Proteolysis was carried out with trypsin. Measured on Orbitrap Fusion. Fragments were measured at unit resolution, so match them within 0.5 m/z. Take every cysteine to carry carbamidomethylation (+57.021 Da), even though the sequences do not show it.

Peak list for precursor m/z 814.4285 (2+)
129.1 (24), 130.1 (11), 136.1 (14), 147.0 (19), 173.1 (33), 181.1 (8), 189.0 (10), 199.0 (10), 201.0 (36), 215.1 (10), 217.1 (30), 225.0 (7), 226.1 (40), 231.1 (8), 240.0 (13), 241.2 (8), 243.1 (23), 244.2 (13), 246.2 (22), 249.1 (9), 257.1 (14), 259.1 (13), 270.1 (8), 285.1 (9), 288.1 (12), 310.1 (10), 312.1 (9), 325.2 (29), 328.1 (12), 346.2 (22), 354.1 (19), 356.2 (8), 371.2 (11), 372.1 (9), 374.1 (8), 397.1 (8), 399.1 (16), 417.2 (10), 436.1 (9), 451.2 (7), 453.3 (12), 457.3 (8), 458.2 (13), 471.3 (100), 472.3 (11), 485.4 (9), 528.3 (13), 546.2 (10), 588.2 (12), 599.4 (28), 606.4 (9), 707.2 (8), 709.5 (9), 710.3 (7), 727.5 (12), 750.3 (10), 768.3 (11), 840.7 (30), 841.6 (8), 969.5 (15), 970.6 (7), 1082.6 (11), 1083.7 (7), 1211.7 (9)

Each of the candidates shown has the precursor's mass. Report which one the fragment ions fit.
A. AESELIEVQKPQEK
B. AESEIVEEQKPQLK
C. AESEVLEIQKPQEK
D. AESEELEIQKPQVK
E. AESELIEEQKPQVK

D

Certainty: 0.99
Ions assigned:
y1+ 147.0
y2+ 246.2
y3+ 374.1
y4+ 471.3
y5+ 599.4
y6+ 727.5
y7+ 840.7
y8+ 969.5
y8++ 485.4
y9+ 1082.6
y10+ 1211.7
y10++ 606.4
b2+ 201.0
b3+ 288.1
b4+ 417.2
b5+ 546.2
y1-H2O+ 129.1
y3-H2O+ 356.2
y4-H2O+ 453.3
y6-H2O+ 709.5
b3-H2O+ 270.1
b4-H2O+ 399.1
b5-H2O+ 528.3
a2+ 173.1
y4+ isotope 472.3
y7+ isotope 841.6
y8+ isotope 970.6
y9+ isotope 1083.7